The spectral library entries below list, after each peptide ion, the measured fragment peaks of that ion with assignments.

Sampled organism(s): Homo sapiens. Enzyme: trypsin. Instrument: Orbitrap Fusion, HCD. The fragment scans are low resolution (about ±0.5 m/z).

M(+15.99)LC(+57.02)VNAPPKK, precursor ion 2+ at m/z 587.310
mz:120.1 y:18 assignment:a1 / mz:129.1 y:96 assignment:y1-H2O / mz:130.2 y:30 / mz:136.1 y:25 / mz:147.2 y:43 assignment:y1 /
mz:155.1 y:17 / mz:159.1 y:100 / mz:169.2 y:20 / mz:175.1 y:24 / mz:187.1 y:24 /
mz:226.1 y:30 / mz:233.2 y:43 assignment:a2 / mz:243.2 y:15 assignment:b2-H2O / mz:244.3 y:25 / mz:261.1 y:23 assignment:b2 /
mz:323.3 y:19 / mz:341.2 y:21 / mz:357.3 y:16 / mz:360.1 y:23 / mz:372.4 y:18 assignment:y3 /
mz:386.4 y:15 / mz:405.4 y:17 / mz:409.6 y:19 / mz:427.9 y:28 / mz:440.4 y:18 /
mz:441.4 y:18 / mz:453.3 y:17 / mz:456.6 y:17 / mz:459.4 y:17 / mz:465.8 y:40 /
mz:466.9 y:22 / mz:469.4 y:52 assignment:y4 / mz:470.4 y:19 assignment:y4 iso1 / mz:474.4 y:17 / mz:478.5 y:17 /
mz:488.3 y:32 / mz:496.7 y:19 / mz:504.2 y:19 / mz:505.9 y:32 / mz:507.5 y:20 /
mz:511.3 y:19 / mz:512.1 y:20 / mz:514.4 y:17 / mz:515.5 y:28 / mz:516.5 y:18 /
mz:519.1 y:21 / mz:520.1 y:22 / mz:522.4 y:28 / mz:523.5 y:29 / mz:524.5 y:24 /
mz:528.0 y:20 / mz:529.0 y:16 / mz:530.4 y:29 / mz:534.8 y:21 / mz:540.5 y:29 assignment:y5 /
mz:542.2 y:29 / mz:543.2 y:24 / mz:544.1 y:16 / mz:547.5 y:16 / mz:549.2 y:23 /
mz:550.5 y:15 / mz:551.6 y:23 / mz:552.7 y:19 / mz:555.0 y:58 / mz:556.0 y:37 /
mz:559.4 y:45 / mz:561.5 y:33 / mz:568.2 y:21 / mz:569.3 y:25 / mz:570.2 y:19 /
mz:572.3 y:25 / mz:575.8 y:29 / mz:576.6 y:19 / mz:578.5 y:39 assignment:precursor-H2O 2+ / mz:581.5 y:18 /
mz:582.4 y:23 / mz:583.4 y:17 / mz:605.7 y:24 / mz:609.8 y:16 / mz:641.1 y:20 /
mz:642.4 y:21 / mz:649.5 y:16 / mz:650.2 y:15 / mz:651.9 y:19 / mz:653.2 y:15 /
mz:654.4 y:23 assignment:y6 / mz:680.5 y:21 / mz:685.3 y:16 / mz:698.7 y:23 / mz:721.7 y:22 /
mz:753.6 y:35 assignment:y7 / mz:759.6 y:23 / mz:760.4 y:17 / mz:761.5 y:24 / mz:785.5 y:21 /
mz:872.6 y:16 / mz:913.7 y:42 assignment:y8 / mz:914.7 y:21 assignment:y8 iso1 / mz:987.6 y:50 / mz:988.6 y:44
Confidence: 99%

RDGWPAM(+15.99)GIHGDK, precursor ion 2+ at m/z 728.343
mz:110.4 y:8 / mz:129.1 y:21 assignment:a1 or y1-H2O / mz:136.0 y:10 / mz:147.2 y:10 assignment:y1 / mz:175.1 y:6 /
mz:195.1 y:7 / mz:244.1 y:7 / mz:272.2 y:10 assignment:b2 / mz:319.2 y:16 assignment:y3 / mz:336.8 y:9 /
mz:355.0 y:7 / mz:403.4 y:7 / mz:438.2 y:8 assignment:y4-H2O / mz:445.3 y:7 / mz:456.2 y:21 assignment:y4 /
mz:472.6 y:6 / mz:482.4 y:6 / mz:487.3 y:11 assignment:a4 / mz:488.4 y:8 / mz:508.2 y:6 /
mz:510.4 y:8 / mz:511.6 y:8 / mz:512.5 y:6 / mz:515.3 y:11 assignment:b4 / mz:518.2 y:10 /
mz:523.5 y:13 / mz:526.0 y:8 / mz:531.4 y:9 / mz:534.7 y:7 / mz:537.4 y:14 /
mz:540.4 y:7 / mz:543.4 y:9 / mz:552.5 y:7 / mz:555.7 y:14 / mz:557.4 y:12 /
mz:565.2 y:7 / mz:569.0 y:9 / mz:570.1 y:14 / mz:574.7 y:7 / mz:580.1 y:9 /
mz:585.5 y:7 / mz:598.0 y:12 / mz:603.3 y:10 / mz:608.6 y:9 / mz:609.8 y:12 /
mz:619.1 y:8 / mz:621.4 y:7 / mz:623.4 y:24 / mz:624.7 y:39 / mz:626.4 y:10 assignment:y6 /
mz:627.6 y:7 / mz:629.3 y:8 / mz:631.4 y:9 / mz:632.6 y:10 / mz:641.2 y:7 /
mz:642.3 y:29 / mz:647.4 y:7 / mz:654.0 y:9 / mz:655.5 y:27 / mz:656.5 y:9 /
mz:659.7 y:8 / mz:663.5 y:9 / mz:664.6 y:26 / mz:666.5 y:8 / mz:672.5 y:7 /
mz:674.4 y:15 / mz:675.3 y:6 / mz:676.2 y:7 / mz:677.0 y:6 / mz:678.1 y:7 /
mz:679.5 y:12 / mz:683.3 y:10 assignment:b6 / mz:685.4 y:8 / mz:687.1 y:27 / mz:687.9 y:23 /
mz:690.8 y:13 / mz:693.5 y:12 / mz:694.4 y:7 / mz:696.3 y:68 / mz:697.0 y:100 /
mz:698.6 y:9 / mz:707.3 y:7 / mz:710.3 y:7 / mz:711.3 y:6 / mz:718.7 y:8 /
mz:719.8 y:41 assignment:precursor-H2O 2+ / mz:720.7 y:8 / mz:738.5 y:10 / mz:752.2 y:6 / mz:766.5 y:7 /
mz:779.6 y:9 / mz:823.5 y:10 / mz:824.4 y:7 / mz:830.1 y:7 / mz:908.5 y:12 /
mz:909.5 y:9 / mz:936.6 y:13 / mz:937.6 y:9 / mz:972.6 y:8 / mz:1000.5 y:13 assignment:b9
Confidence: 99%